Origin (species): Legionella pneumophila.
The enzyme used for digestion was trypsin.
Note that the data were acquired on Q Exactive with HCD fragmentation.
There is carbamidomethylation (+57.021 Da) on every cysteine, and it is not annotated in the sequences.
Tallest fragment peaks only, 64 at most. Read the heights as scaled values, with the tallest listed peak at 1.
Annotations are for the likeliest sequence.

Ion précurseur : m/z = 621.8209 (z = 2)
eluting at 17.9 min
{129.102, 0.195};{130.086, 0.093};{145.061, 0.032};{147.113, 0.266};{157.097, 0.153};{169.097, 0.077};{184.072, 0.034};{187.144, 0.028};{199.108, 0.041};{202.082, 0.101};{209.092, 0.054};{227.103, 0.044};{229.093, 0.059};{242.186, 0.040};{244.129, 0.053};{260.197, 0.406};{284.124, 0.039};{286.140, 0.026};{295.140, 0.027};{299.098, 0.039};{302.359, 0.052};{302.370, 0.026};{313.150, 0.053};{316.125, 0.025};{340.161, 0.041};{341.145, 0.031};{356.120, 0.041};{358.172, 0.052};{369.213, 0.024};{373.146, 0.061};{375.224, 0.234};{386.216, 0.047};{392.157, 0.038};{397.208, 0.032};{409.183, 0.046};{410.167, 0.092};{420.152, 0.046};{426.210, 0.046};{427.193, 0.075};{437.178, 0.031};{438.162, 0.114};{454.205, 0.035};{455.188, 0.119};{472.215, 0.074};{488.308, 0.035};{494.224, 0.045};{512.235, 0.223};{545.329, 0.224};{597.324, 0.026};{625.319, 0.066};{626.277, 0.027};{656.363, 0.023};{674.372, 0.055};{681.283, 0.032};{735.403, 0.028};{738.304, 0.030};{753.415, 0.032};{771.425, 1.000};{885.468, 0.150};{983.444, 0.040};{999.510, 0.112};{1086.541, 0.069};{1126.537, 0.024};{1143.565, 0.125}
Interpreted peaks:
m/z 129.102: a2
m/z 130.086: y1-NH3
m/z 145.061: internal GS
m/z 147.113: y1
m/z 157.097: b2
m/z 184.072: internal SN-H2O
m/z 199.108: internal PE-CO
m/z 202.082: internal SN
m/z 209.092: internal PE-H2O
m/z 227.103: internal PE
m/z 229.093: internal NN
m/z 242.186: y2-H2O
m/z 244.129: b3
m/z 260.197: y2
m/z 284.124: internal PEG
m/z 286.140: internal GID
m/z 316.125: internal SNN
m/z 340.161: b4-H2O
m/z 341.145: b4-NH3
m/z 358.172: b4
m/z 373.146: internal GSNN
m/z 375.224: y3
m/z 386.216: y7 2+
m/z 397.208: internal PEGI
m/z 454.205: b5-H2O
m/z 455.188: b5-NH3
m/z 472.215: b5
m/z 488.308: y4
m/z 512.235: internal PEGID
m/z 545.329: y5
m/z 625.319: internal PEGIDI
m/z 656.363: y6-H2O
m/z 674.372: y6
m/z 681.283: b7-NH3
m/z 738.304: b8-NH3
m/z 753.415: y7-H2O
m/z 771.425: y7
m/z 885.468: y8
m/z 983.444: b10
m/z 999.510: y9
m/z 1086.541: y10
m/z 1126.537: y11-NH3
m/z 1143.565: y11
Hits:
#1 VGSNNPEGIDIK - 99%
Modifications: none
Chemical formula: C52H87N15O20
Theoretical neutral mass: 1241.6252 Da
Mass error: +1.7 ppm
Share of listed intensity explained: 82%
Cleavages seen: 11 of 11
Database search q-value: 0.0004
Stretches of unproven order: none